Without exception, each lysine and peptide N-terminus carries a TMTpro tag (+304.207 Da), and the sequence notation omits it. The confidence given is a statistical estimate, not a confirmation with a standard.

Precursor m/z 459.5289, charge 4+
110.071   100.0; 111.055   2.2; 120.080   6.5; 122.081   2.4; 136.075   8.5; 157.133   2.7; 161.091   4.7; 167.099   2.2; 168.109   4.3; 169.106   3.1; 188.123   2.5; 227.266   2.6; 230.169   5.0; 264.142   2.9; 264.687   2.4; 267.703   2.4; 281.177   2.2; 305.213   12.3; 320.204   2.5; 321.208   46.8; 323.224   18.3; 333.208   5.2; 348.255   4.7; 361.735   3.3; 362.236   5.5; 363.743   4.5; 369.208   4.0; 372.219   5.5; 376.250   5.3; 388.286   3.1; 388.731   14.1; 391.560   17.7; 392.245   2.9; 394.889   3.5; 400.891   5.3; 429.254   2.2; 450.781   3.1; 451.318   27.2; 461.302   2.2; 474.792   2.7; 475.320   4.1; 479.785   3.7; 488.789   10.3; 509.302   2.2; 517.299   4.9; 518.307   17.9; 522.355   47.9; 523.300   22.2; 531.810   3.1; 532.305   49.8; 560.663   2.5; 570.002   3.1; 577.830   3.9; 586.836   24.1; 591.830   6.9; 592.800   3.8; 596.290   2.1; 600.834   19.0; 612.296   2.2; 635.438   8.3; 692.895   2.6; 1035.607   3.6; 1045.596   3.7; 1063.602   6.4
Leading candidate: RTVDLSSHLAK
Chance of being right: 98%
Could also be: none in contention
Modified residues: only the fixed ones | Molecular formula: C68[13C]14H141N19[15N]4O23 | Calculated monoisotopic mass: 1834.0922 Da | Precursor error: -3.1 ppm | Matched intensity: 56% | Bonds covered: 6 of 10 | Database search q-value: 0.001 | Residues the ladder does not order: R1-D4, L5-S6
Peaks accounted for: 110.07: immonium H, 305.21: intact tag, 388.73: b4^2, 400.89: b8^3, 451.32: y1, 479.79: b6-H2O^2, 488.79: b6^2, 522.36: y2, 523.30: b7-H2O^2, 532.31: b7^2, 591.83: b8-H2O^2, 600.83: b8^2, 635.44: y3, 692.90: b10^2, 1035.61: a7, 1045.60: b7-H2O, 1063.60: b7

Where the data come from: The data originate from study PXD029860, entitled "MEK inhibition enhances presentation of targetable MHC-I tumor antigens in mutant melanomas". Material from Homo sapiens was analysed. Sample conditions: strain: SK-MEL-28; material: melanoma cells. Proteolysis was carried out with trypsin. Setup: Orbitrap Exploris 480, HCD.